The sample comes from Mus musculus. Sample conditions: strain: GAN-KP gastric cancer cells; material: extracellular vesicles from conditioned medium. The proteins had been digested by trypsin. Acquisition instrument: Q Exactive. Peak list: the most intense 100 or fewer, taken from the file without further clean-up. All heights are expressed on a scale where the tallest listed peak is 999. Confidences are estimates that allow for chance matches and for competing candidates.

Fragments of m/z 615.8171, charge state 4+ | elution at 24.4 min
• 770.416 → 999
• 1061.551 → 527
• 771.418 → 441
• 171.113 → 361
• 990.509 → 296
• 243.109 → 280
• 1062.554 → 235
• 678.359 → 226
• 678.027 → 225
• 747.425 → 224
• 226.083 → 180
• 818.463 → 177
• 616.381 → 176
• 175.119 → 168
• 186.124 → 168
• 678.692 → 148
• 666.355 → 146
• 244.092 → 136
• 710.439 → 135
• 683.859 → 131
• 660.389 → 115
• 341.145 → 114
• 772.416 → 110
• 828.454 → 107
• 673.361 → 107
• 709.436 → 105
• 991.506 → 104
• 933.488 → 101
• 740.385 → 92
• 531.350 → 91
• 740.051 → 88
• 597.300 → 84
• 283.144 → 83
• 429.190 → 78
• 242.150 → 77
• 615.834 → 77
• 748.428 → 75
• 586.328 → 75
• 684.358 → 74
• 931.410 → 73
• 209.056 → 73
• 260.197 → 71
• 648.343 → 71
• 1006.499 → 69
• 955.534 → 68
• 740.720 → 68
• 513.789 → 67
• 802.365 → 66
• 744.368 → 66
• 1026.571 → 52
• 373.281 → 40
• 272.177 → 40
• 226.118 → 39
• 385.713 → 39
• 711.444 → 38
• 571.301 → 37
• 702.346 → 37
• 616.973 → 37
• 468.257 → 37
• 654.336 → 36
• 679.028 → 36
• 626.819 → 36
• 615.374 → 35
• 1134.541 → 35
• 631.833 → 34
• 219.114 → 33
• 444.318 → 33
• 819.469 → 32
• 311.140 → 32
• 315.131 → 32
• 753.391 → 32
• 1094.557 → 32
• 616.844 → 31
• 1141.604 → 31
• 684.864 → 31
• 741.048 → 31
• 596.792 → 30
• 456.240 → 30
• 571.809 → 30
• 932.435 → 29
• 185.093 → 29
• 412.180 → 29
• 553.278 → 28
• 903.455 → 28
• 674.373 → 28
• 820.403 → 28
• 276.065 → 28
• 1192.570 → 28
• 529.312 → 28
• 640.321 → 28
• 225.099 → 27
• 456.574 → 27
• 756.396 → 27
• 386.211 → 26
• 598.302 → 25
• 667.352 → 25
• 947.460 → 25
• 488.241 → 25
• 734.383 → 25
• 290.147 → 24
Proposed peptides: {"NQWPVRDPTPQDAGKPSGPGSIR": 0.99}
Modifications: none
Precursor mass error: +3.5 ppm
Explained intensity: 51%
Identified fragments:
y1: 175.119
y5: 529.312
y6: 586.328
y7: 673.361
y8: 770.416
y8++: 385.713
y10: 955.534
y11: 1026.571
y11++: 513.789
y12: 1141.604
y12++: 571.301
y14++: 683.859
y14+++: 456.240
y15++: 734.383
y20+++: 678.027
y21+++: 740.051
b2: 243.109
b3: 429.190
y8-NH3: 753.391
y13-NH3++: 626.819
b2-H2O: 225.099
b2-NH3: 226.083
b8-H2O++: 488.241
b19-NH3++: 1006.499
DAG internal: 244.092
QDA internal: 315.131
PQD internal: 341.145
PQDA internal: 412.180
PVRD internal: 468.257
PQDAGK internal: 597.300
PVRDPT internal: 666.355
y8++ isotope: 386.211
y14+++ isotope: 456.574
PQDAGK internal isotope: 598.302
y20+++ isotope: 678.359
y20+++ 2nd isotope: 678.692
y20+++ 3rd isotope: 679.028
y14++ isotope: 684.358
y14++ 2nd isotope: 684.864
y21+++ isotope: 740.385
y21+++ 2nd isotope: 740.720
y21+++ 3rd isotope: 741.048
y8 isotope: 771.418
y8 2nd isotope: 772.416